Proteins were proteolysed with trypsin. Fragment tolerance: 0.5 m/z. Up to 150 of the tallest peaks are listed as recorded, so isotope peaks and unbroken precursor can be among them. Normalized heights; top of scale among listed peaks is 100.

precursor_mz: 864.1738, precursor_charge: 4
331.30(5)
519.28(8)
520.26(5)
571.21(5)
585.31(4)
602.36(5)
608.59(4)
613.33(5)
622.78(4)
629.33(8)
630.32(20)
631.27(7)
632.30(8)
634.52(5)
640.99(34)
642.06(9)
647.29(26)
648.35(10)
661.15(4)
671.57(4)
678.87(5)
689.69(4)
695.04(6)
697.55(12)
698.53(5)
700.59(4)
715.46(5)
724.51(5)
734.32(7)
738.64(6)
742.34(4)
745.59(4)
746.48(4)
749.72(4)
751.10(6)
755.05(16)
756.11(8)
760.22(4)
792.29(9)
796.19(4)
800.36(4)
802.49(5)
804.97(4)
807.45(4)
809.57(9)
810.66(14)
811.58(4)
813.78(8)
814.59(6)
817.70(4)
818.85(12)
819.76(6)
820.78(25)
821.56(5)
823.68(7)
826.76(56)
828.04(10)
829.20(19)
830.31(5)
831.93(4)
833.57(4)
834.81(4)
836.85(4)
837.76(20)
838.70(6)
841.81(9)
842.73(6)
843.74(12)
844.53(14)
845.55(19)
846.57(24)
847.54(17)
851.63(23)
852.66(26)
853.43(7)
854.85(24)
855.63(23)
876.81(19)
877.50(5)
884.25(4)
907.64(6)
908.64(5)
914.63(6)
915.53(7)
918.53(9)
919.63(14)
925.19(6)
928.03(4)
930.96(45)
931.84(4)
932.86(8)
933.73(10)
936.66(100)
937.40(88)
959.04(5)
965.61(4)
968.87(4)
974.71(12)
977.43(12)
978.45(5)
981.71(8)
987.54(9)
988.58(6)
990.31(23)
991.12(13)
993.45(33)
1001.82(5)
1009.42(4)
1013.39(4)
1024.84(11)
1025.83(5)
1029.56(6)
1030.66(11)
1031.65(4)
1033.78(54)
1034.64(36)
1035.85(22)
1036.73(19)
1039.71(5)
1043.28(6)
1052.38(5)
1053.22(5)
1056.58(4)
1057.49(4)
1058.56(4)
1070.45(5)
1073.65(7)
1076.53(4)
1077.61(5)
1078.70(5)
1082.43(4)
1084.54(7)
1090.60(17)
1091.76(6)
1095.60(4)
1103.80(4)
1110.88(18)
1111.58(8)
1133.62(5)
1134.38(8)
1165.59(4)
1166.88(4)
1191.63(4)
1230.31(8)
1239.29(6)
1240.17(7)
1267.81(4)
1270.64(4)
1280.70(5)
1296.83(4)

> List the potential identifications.
1. GQYQGLSQDPNSLSNLDQDLPNNM(ox)IHQVAIK, near certain

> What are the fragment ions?
1280.70 → y11
640.99 → y11²⁺
697.55 → y12²⁺
755.05 → y13²⁺
876.81 → y15²⁺
932.86 → y16²⁺
990.31 → y17²⁺
1033.78 → y18²⁺
826.76 → y22³⁺
936.66 → y25³⁺
993.45 → y27³⁺
647.29 → b6
734.32 → b7
977.43 → b9
937.40 → y8-H2O
630.32 → b6-NH3
631.27 → b6-NH3 M+1
648.35 → b6 M+1
978.45 → b9 M+1